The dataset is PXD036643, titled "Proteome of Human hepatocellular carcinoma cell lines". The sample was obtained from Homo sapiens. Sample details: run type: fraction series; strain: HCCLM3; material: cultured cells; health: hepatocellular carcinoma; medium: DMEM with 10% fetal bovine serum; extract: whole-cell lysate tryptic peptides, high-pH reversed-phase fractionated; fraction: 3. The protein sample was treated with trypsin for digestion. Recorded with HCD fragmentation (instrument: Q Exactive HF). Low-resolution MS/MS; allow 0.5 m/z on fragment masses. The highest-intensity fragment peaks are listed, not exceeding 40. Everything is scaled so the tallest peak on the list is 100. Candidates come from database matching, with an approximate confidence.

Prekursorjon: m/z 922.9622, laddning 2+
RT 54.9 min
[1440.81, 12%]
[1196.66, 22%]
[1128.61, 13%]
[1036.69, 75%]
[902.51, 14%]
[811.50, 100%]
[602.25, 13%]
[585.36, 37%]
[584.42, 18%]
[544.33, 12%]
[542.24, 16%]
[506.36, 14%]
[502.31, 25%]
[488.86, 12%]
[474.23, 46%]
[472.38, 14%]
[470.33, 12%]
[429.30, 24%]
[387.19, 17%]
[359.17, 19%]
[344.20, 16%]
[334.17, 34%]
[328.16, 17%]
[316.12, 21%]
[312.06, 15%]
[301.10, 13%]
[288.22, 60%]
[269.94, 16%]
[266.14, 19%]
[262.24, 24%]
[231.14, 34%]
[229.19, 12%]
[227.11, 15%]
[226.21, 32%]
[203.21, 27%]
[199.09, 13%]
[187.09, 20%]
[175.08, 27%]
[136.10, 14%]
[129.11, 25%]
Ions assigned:
m/z 175.08: y1 +R
m/z 288.22: y2 +I
m/z 359.17: y3 +A
m/z 472.38: y4 +L
m/z 585.36: y5 +L
m/z 811.50: y7 +PE
m/z 470.33: y8²⁺ +K
m/z 1036.69: y9 +P
m/z 1196.66: y10 +C[+57.0215]
m/z 1440.81: y12 +DE
m/z 187.09: b2 +AD
m/z 334.17: b3 +F
m/z 316.12: b3-H2O
m/z 387.19: b4-H2O
m/z 502.31: b5-H2O
Top hit: ADFADEC[+57.0215]PKPELLAIR - 0.99
Chemical formula: C81H129N21O26S; Monoisotopic mass: 1843.9138 Da; Bond coverage: 12 of 15; Protein match: Ran-specific GTPase-activating protein (RANBP1, P43487); Residues: 126-141; Precursor neutral mass: 1843.910 Da; Stretches of unproven order: A1-D2, D5-E6, P10-E11